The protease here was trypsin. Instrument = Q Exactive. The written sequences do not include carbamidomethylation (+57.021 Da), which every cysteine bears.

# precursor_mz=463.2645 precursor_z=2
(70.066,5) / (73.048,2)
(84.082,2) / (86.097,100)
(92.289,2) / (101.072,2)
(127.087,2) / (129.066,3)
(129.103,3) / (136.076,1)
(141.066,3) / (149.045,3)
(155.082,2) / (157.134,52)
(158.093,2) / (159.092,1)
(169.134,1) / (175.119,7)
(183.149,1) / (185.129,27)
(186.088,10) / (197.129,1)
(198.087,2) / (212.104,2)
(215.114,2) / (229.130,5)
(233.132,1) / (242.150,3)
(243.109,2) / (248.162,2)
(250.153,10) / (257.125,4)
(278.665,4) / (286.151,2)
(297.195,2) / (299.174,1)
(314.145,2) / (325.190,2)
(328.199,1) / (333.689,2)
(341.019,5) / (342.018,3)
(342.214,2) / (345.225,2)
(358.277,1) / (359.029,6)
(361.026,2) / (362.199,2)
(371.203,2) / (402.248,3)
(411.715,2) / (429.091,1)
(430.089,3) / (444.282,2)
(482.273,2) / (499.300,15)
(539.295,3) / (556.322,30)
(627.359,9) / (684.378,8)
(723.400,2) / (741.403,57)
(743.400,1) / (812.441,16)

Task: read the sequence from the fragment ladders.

The precursor ion (m/z 463.2645, charge 2+) has a neutral mass of 924.514 Da.

The y series is read from the C-terminus and starts from water plus a proton (19.018):
y1 175.119: +156.101 = R
y3 345.225: +170.106 = a gap consistent with A + V, or G + L/I
y4 402.248: +57.023 = G
y5 499.300: +97.052 = P
y6 556.322: +57.022 = G
y7 627.359: +71.037 = A
y8 684.378: +57.019 = G
y9 741.403: +57.025 = G
y10 812.441: +71.038 = A
From the final y ion to the full peptide (MH+): 113.08 = L/I

b-ion ladder, read starting at the N-terminus, from a single proton (1.007):
b2 185.129: +184.122 = a gap consistent with A + L/I
b3 242.150: +57.021 = G
b4 299.174: +57.024 = G

The steps fix LAGGAGPG<170.106>R, where a mass stands for residues that they leave open. Any L could be I.

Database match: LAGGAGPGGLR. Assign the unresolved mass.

- GL: calculated 170.106, observed 170.106
Peptide mass: 924.514 Da (calculated).

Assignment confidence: 99%
Matched peaks: y1 175.119 | y3 345.225 | y4 402.248 | y5 499.300 | y5 2+ 250.153 | y6 556.322 | y6 2+ 278.665 | y7 627.359 | y8 684.378 | y9 741.403 | y9 2+ 371.203 | y10 812.441 | b2 185.129 | b3 242.150 | b4 299.174 | y1-NH3 158.093 | y3-NH3 328.199 | y5-NH3 482.273 | y6-NH3 539.295 | a2 157.134 | int. AG-CO 101.072 | int. GP-CO 127.087 | int. AG 129.066 | int. GP 155.082 | int. AGG 186.088 | int. GPG 212.104 | int. GGAG 243.109 | int. AGGA 257.125 | int. PGGL 325.190 | imm(P) 70.066 | imm(L/I) 86.097